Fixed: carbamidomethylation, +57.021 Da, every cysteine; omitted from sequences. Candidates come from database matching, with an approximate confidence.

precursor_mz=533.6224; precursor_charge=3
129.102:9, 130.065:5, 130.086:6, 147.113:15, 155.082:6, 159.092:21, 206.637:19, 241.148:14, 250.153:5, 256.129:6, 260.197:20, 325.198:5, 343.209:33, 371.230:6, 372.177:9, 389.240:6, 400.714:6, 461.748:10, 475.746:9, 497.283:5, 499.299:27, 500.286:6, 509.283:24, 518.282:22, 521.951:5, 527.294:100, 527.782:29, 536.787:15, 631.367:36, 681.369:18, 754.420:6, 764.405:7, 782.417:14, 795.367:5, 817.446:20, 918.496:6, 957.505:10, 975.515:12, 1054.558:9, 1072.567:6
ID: RVSPSPGTWLEEIK (99%)
PTMs: none | Chemical formula: C72H115N19O22 | Precursor error: -0.6 ppm | Backbone bonds with an ion: 10 of 13 | Observed mass: 1597.845 Da | Order not shown by the fragments: R1-S3, P4-S5
Peaks accounted for:
129.102:9 y1-H2O+, 130.065:5 unknown, 130.086:6 y1-NH3+, 147.113:15 y1+, 155.082:6 int(PG), 159.092:21 Imm-W, 206.637:19 unknown, 241.148:14 unknown, 250.153:5 unknown, 256.129:6 int(PGT), 260.197:20 y2+, 325.198:5 b3-H2O+, 343.209:33 b3+, 371.230:6 y3-H2O+, 372.177:9 int(LEE), 389.240:6 y3+, 400.714:6 y6-NH3++, 461.748:10 unknown, 475.746:9 b9-H2O++, 497.283:5 unknown, 499.299:27 a5+, 500.286:6 unknown, 509.283:24 b5-H2O+, 518.282:22 y4+, 521.951:5 unknown, 527.294:100 b5+, 527.782:29 y9-H2O++, 536.787:15 y9++, 631.367:36 y5+, 681.369:18 b7+, 754.420:6 a8+, 764.405:7 b8-H2O+, 782.417:14 b8+, 795.367:5 unknown, 817.446:20 y6+, 918.496:6 y7+, 957.505:10 y8-H2O+, 975.515:12 y8+, 1054.558:9 y9-H2O+, 1072.567:6 y9+

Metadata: Sample conditions: run type: standard. Peptides were fragmented with HCD. The peptides are synthetic standards.